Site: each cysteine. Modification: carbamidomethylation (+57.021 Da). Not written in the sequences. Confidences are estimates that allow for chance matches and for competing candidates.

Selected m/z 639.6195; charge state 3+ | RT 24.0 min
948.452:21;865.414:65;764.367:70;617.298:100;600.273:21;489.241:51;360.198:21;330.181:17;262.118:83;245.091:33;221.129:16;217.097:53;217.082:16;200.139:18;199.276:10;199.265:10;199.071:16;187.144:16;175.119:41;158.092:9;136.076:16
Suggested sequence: FNLDTENAM(ox)TFQENAR [90%]
Molecular formula: C80H121N23O30S | Precursor mass error: -0.2 ppm | Cleavages seen: 7 of 15 | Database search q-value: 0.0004 | Source protein: Integrin alpha-M (ITGAM, P11215) | Species: Homo sapiens | Neutral mass: 1915.837 Da | Termini: one end was not made by the enzyme | Order not fixed by the main ion series: F1-N2, L3-M9, N14-A15
Annotation: 158.092 is y1-NH3; 175.119 is y1; 199.071 is internal DT-H2O; 217.082 is internal DT; 245.091 is b2-NH3; 262.118 is b2; 360.198 is y3; 489.241 is y4; 600.273 is y5-NH3; 617.298 is y5; 764.367 is y6; 865.414 is y7; 948.452 is y8-CH4SO

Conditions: Sample organism: Homo sapiens. Neutrophils in RPMI with 2% AB serum stimulated 4 h; NETs released by micrococcal nuclease, captured on Strataclean beads, on-bead trypsin digestion; nanoLC C18 1 h gradient, Q Exactive HF positive DDA top-10 HCD, label-free quantification. Sample details: material: neutrophil extracellular trap proteins (nuclease-released); treatment: PMA (phorbol 12-myristate 13-acetate); dose: 50 nM; time: 4 h stimulation; medium: RPMI 1640 with 2% human AB serum. Digestion: trypsin.